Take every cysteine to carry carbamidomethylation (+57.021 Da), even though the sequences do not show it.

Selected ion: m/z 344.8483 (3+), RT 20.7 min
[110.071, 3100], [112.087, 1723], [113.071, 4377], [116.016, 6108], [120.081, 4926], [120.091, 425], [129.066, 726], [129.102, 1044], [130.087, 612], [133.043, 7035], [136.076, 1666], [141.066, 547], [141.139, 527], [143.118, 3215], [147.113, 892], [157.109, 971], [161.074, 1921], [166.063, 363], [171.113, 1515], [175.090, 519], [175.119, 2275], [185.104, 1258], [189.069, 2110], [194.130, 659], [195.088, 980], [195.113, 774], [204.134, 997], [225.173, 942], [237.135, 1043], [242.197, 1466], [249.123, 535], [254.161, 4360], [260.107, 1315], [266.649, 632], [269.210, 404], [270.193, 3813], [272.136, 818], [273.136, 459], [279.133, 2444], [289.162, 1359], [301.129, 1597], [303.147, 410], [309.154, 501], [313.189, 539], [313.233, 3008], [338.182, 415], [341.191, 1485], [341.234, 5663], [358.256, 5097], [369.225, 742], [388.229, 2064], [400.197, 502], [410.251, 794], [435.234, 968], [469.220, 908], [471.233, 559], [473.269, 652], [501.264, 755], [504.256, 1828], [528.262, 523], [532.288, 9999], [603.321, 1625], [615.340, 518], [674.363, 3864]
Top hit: VAGMAVYHGK
Reliability: high
Molecular formula: C46H73N13O12S; Calculated monoisotopic mass: 1031.5222 Da; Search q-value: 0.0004; Protein: E3 ubiquitin-protein ligase NEDD4 (NEDD4, P46934); Measured neutral mass: 1031.523 Da; Order not shown by the fragments: V1-A2, G3-M4
Ions assigned: 110.071: immonium H, 129.102: y1-H2O, 130.087: y1-NH3, 136.076: immonium Y, 143.118: a2, 147.113: y1, 171.113: b2, 204.134: y2, 341.191: y3, 504.256: y4, 603.321: y5, 674.363: y6

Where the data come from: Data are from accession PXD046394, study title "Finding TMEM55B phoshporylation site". This one is from Homo sapiens. Conditions of this sample: strain: U2OS; material: cells; genotype: TMEM55B wild type-GFP expression (adenovirus); extract: GFP pull-down, gel band, chymotrypsin digest. The instrument was Orbitrap Fusion Lumos, and the fragmentation method was HCD.